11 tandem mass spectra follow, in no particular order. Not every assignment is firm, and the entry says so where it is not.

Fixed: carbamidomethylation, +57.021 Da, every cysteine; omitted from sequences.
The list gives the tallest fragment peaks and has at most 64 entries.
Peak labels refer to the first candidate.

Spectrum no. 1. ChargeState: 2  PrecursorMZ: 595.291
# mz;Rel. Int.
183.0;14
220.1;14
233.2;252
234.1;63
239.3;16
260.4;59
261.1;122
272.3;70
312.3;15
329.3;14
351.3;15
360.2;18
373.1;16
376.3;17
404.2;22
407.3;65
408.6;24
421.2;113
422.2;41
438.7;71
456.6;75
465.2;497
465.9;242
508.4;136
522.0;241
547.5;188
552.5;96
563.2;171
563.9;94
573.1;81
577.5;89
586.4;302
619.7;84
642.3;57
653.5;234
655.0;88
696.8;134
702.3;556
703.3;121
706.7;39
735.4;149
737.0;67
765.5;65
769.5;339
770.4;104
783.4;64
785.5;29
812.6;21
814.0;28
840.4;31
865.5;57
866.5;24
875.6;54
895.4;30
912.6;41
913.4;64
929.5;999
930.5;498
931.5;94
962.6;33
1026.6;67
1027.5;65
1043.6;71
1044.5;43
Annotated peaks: 260.4 y2 +LK, 407.3 y3 +F, 508.4 y4 +T, 769.5 y6 +NM(ox), 929.5 y7 +C, 465.2 y7^2+, 522.0 y8^2+ +L, 261.1 b2 +FL, 421.2 b3 +C, 783.4 b6 +NM(ox)T, 1043.6 b8 +FL, 404.2 b3-17, 765.5 b6-18, 913.4 b7-17, 1026.6 b8-17, 233.2 a2, 586.4 precursor-18^2+, 422.2 b3 13C, 770.4 y6 13C, 1044.5 b8 13C
Best hit: FLCNM(ox)TFLK (near certain)
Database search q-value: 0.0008; Measured neutral mass: 1188.567 Da

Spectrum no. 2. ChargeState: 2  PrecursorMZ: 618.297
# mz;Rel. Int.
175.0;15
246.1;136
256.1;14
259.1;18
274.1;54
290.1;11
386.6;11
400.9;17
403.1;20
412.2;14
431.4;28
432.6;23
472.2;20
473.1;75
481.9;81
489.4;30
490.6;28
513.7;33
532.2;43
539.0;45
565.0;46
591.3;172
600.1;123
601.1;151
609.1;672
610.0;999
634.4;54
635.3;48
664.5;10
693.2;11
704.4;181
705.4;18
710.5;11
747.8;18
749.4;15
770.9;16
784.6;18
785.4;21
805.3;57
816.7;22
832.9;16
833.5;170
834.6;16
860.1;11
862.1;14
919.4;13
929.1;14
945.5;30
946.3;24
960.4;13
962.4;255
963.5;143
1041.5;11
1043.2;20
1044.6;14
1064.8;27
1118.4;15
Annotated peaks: 431.4 y3 +QKR, 591.3 y4 +C, 704.4 y5 +L, 833.5 y6 +E, 962.4 y7 +E, 481.9 y7^2+, 274.1 b2 +CI, 403.1 b3 +E, 532.2 b4 +E, 805.3 b6 +LC, 945.5 y7-17, 246.1 a2, 609.1 precursor-18^2+, 705.4 y5 13C, 834.6 y6 13C, 963.5 y7 13C
Best hit: CIEELCQKR (near certain)
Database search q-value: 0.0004; Measured neutral mass: 1234.579 Da

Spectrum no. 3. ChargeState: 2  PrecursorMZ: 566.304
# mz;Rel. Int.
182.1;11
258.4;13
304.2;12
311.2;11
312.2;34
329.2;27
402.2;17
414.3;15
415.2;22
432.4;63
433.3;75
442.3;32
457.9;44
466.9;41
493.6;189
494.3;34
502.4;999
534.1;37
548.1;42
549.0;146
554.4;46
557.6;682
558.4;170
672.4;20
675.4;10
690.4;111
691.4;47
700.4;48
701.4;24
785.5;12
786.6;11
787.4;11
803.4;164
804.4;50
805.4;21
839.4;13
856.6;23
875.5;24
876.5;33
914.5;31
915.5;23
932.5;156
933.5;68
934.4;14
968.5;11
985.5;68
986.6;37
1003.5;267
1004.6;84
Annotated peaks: 432.4 y3 +REK, 690.4 y5 +EE, 803.4 y6 +L, 932.5 y7 +E, 466.9 y7^2+, 1003.5 y8 +A, 502.4 y8^2+, 329.2 b3 +KAE, 442.3 b4 +L, 700.4 b6 +EE, 856.6 b7 +R, 415.2 y3-17, 914.5 y7-18, 311.2 b3-18, 312.2 b3-17, 554.4 b5-17, 839.4 b7-17, 968.5 b8-17, 493.6 b8^2+ or y8-18^2+, 557.6 precursor-18^2+, 691.4 y5 13C, 701.4 b6 13C, 804.4 y6 13C, 933.5 y7 13C, 1004.6 y8 13C
Best hit: KAELEEREK (near certain)
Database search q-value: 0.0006; Measured neutral mass: 1130.593 Da

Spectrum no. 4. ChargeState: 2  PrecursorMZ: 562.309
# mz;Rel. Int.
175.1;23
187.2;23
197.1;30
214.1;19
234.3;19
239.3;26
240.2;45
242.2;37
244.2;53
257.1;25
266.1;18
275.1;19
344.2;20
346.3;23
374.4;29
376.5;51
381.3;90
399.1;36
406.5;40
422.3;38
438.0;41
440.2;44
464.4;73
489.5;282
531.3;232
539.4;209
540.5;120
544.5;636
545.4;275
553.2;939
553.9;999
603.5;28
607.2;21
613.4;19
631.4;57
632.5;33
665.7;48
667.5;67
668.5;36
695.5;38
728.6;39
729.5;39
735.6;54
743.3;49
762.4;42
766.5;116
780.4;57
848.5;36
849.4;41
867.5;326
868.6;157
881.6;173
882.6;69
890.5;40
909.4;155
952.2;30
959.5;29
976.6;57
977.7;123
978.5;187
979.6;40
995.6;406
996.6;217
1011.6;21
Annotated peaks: 234.3 y2 +SK, 381.3 y3 +F, 539.4 y5 +GT, 667.5 y6 +Q, 766.5 y7 +V, 867.5 y8 +T, 995.6 y9 +Q, 890.5 b8, 977.7 b9 +S, 464.4 y4-18, 978.5 y9-17, 239.3 b2-18, 240.2 b2-17, 959.5 b9-18, 489.5 b9^2+ or y9-18^2+, 553.2 precursor-18^2+, 668.5 y6 13C, 868.6 y8 13C, 979.6 y9-17 13C, 996.6 y9 13C
Best hit: KQTVQGTFSK (near certain)
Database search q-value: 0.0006; Measured neutral mass: 1122.603 Da

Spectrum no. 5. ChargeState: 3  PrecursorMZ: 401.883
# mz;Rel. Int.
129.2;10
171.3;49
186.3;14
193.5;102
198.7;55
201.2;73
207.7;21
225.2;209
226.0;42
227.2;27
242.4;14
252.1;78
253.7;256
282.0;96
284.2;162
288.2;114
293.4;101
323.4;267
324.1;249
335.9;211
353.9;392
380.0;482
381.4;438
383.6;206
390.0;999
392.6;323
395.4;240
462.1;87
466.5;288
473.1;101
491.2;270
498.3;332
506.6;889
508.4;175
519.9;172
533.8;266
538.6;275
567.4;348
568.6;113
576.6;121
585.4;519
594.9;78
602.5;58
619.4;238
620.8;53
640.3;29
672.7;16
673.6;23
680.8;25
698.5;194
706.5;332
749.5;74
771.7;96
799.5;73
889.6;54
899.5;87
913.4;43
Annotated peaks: 506.6 y5, 619.4 y6 +L, 706.5 y7 +S, 353.9 y7^2+, 533.8 y11^2+, 225.2 b2 +HS, 498.3 b5 +SSV, 585.4 b6 +S, 293.4 b6^2+, 698.5 b7 +L, 129.2 y1-18, 602.5 y6-17, 567.4 b6-18, 284.2 a3 or b6-18^2+
Best hit: HSSSVSLSSGKK (very likely)
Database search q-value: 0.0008; Measured neutral mass: 1202.627 Da

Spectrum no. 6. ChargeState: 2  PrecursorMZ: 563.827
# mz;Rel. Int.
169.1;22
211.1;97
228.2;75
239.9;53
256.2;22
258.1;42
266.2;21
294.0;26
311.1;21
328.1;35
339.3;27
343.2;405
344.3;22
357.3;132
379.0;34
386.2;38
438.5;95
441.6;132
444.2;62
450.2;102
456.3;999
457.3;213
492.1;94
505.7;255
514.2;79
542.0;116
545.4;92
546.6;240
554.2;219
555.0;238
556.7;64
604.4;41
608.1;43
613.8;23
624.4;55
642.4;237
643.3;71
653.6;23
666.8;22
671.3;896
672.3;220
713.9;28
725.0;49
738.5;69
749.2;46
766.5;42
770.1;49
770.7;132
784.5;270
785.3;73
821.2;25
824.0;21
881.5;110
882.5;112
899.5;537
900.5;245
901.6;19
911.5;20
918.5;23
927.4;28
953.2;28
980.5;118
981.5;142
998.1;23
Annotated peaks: 343.2 y3 +PVK, 456.3 y4 +I, 642.4 y6 +AD, 770.7 y7 +K, 899.5 y8 +E, 450.2 y8^2+, 357.3 b3 +VQE, 671.3 b6 +KAD, 784.5 b7 +I, 881.5 b8 +P, 980.5 b9 +V, 624.4 y6-18, 882.5 y8-17, 211.1 b2-17, 339.3 b3-18, 766.5 b7-18, 555.0 precursor-18^2+, 672.3 b6 13C, 785.3 b7 13C, 900.5 y8 13C
Best hit: VQEKADIPVK (near certain)
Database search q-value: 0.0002; Measured neutral mass: 1125.639 Da

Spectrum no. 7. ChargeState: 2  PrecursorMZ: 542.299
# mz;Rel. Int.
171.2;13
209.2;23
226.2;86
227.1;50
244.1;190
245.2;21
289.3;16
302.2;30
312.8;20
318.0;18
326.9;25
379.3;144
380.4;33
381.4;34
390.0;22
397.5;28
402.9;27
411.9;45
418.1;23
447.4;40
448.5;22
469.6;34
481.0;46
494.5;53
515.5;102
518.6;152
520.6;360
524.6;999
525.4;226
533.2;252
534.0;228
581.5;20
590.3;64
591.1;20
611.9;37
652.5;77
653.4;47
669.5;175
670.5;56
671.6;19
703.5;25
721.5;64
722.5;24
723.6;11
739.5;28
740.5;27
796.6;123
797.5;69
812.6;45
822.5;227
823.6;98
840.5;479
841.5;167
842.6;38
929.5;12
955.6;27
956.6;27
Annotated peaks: 590.3 y6, 703.5 y7 +L, 840.5 y8 +H, 381.4 b3 +SRH, 494.5 b4 +L, 652.5 b6 +SA, 739.5 b7 +S, 721.5 b7-18, 226.2 b2-18 or y2-18, 244.1 y2 or b2, 822.5 b8-18 or y8-18, 533.2 precursor-18^2+, 841.5 y8 13C
Best hit: SRHLSASTPK (near certain)
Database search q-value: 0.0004; Measured neutral mass: 1082.583 Da

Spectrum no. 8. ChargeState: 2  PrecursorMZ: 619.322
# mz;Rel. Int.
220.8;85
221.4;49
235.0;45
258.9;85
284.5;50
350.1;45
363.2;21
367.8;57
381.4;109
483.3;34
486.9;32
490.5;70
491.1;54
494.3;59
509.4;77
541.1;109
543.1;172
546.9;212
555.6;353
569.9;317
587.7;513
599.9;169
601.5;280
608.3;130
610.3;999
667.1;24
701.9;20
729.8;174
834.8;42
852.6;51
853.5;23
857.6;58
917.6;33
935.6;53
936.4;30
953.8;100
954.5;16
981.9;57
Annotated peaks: 284.5 y2 +HK, 381.4 y3 +P, 509.4 y4 +K, 852.6 y7 +ETI, 953.8 y8 +T, 729.8 b6, 857.6 b7 +K, 954.5 b8 +P, 834.8 y7-18, 935.6 y8-18, 610.3 precursor-18^2+, 853.5 y7 13C
Best hit: M(ox)HTETIKPHK (near certain)
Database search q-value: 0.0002; Measured neutral mass: 1236.629 Da

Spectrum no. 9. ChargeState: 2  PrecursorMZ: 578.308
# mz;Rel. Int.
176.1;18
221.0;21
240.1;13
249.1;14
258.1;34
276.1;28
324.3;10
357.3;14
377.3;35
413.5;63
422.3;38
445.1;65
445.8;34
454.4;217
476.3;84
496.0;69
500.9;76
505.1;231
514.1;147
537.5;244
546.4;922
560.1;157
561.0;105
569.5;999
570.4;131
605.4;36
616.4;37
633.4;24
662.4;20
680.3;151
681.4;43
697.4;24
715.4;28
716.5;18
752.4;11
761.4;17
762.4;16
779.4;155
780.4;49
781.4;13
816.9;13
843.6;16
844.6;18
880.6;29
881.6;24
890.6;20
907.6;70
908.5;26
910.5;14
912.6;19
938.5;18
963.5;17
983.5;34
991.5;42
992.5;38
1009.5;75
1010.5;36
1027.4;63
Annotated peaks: 680.3 y5, 779.4 y6 +V, 907.6 y7 +K, 454.4 y7^2+, 249.1 b2 +FT, 377.3 b3 +K, 476.3 b4 +V, 605.4 b5 +E, 880.6 b7 +M(ox)K, 1009.5 b8 +E, 258.1 y2-18, 662.4 y5-18, 505.1 y8^2+ or b8^2+, 569.5 precursor-18^2+, 681.4 y5 13C, 780.4 y6 13C, 908.5 y7 13C, 1010.5 b8 13C
Best hit: FTKVEM(ox)KEK (near certain)
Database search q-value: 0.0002; Measured neutral mass: 1154.601 Da

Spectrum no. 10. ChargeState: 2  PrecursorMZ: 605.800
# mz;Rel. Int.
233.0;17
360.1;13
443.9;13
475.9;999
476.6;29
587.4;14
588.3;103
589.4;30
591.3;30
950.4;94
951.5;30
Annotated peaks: 591.3 y5, 950.4 y8 +PM(ox)D, 475.9 y8^2+, 951.5 y8 13C
Best hit: FLPM(ox)DPATFR (toss-up)
Measured neutral mass: 1209.585 Da

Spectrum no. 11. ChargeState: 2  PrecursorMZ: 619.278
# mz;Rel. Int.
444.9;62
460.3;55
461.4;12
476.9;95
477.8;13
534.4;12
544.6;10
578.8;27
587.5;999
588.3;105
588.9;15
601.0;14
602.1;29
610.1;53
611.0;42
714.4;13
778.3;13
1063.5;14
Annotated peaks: 460.3 y3 +RER, 476.9 y7^2+, 778.3 b7, 1063.5 b9 +RE, 461.4 y3 13C
Best hit: GLDM(ox)ETDRER (very likely)
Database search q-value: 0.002; Measured neutral mass: 1236.541 Da

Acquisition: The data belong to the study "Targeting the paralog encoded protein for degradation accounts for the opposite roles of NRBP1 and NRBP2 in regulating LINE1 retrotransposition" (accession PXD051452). The origin of the sample is Homo sapiens. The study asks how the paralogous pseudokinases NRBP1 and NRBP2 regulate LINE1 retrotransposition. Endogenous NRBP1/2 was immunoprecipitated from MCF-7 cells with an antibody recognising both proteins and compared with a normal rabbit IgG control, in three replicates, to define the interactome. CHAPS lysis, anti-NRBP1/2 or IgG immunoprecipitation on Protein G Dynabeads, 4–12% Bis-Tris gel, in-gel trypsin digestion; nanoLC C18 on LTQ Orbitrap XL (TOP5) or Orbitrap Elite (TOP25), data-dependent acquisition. Digest: trypsin. Fragment tolerance: 0.5 m/z.